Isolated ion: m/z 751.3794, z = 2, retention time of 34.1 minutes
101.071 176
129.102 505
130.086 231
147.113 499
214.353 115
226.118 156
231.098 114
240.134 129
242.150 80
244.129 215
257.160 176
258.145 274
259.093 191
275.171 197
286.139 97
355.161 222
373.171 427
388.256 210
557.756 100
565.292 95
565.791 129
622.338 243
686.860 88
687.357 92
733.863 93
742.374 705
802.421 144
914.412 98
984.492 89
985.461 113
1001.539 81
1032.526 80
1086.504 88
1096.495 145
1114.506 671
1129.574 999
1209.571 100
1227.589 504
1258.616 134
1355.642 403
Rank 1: EELEQREAELQK
Confidence: firm, 99%
Could also be: none close
Elemental formula: C62H104N18O25
Precursor mass error: +1.5 ppm
Backbone bonds with an ion: 9 of 11
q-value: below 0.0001
Protein match: Eukaryotic translation initiation factor 3 subunit A (Eif3a, P23116)
Measured neutral mass: 1500.744 Da
Order taken from the database: Q5-E7
Assignments: precursor-H2O++ 742.374, b9+ 1114.506, y1-H2O+ 129.102, b10+ 1227.589, y1+ 147.113, b11+ 1355.642, y2-NH3+ 258.145, y10++ 622.338, y1-NH3+ 130.086, y3+ 388.256, y2+ 275.171, b2+ 259.093, y2-H2O+ 257.160, Q immonium 101.071, b9-H2O+ 1096.495, y9++ 565.791, a2+ 231.098, b8+ 985.461, b9++ 557.756, b10-H2O+ 1209.571, b7+ 914.412, y11++ 13C 687.357, y11++ 686.860, a9+ 1086.504, y8+ 1001.539, internal LQ 242.150

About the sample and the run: Biological source: Mus musculus. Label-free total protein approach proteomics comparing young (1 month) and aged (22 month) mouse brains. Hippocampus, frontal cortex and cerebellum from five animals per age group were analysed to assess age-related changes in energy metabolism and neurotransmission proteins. Sample conditions: strain: C57BL/10J; extract: SDS lysate, MED FASP LysC and trypsin digest. For digestion, trypsin was used. Acquired on Q Exactive HF with HCD.